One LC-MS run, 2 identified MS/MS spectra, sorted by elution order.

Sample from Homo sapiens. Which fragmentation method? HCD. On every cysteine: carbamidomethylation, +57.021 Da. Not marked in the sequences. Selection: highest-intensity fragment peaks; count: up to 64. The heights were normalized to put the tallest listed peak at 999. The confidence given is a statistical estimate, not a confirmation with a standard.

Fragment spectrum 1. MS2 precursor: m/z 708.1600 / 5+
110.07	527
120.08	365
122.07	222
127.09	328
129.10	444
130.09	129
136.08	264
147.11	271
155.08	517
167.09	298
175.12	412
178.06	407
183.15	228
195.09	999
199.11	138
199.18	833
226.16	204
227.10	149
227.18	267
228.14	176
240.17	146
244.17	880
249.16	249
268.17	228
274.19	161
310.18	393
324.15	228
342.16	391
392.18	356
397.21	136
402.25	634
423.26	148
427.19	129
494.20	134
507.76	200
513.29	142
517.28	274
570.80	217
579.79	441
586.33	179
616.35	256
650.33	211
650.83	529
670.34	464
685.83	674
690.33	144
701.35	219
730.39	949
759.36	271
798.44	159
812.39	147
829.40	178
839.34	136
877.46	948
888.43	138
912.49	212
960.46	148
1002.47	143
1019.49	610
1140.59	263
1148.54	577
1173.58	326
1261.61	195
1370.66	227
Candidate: [Acetyl]-YGNEVFLAKLIAQACVSIFPDSGHFNVDNIR (confidence 0.90)
Annotation:
- 175.12: y1
- 402.25: y3
- 517.28: y4
- 616.35: y5
- 730.39: y6
- 877.46: y7
- 507.76: y8^2
- 579.79: y10^2
- 1370.66: y12
- 685.83: y12^2
- 759.36: y13^2
- 342.16: internal GHF
- 494.20: internal PDSGH
- 110.07: immonium H
- 120.08: immonium F
- 136.08: immonium Y

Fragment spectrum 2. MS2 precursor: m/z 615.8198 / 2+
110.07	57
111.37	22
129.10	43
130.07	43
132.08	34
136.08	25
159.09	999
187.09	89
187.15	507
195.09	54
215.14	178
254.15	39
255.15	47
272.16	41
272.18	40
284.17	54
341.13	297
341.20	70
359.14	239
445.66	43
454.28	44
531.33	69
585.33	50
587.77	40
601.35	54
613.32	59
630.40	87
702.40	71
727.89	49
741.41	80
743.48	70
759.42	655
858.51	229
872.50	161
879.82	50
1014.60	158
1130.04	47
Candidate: GDWIGTFLGHK (confidence 0.99)
Annotation:
- 284.17: y2
- 341.20: y3
- 454.28: y4
- 601.35: y5
- 702.40: y6
- 759.42: y7
- 872.50: y8
- 359.14: b3
- 129.10: y1-H2O
- 741.41: y7-H2O
- 341.13: b3-H2O
- 195.09: internal GH
- 110.07: immonium H
- 159.09: immonium W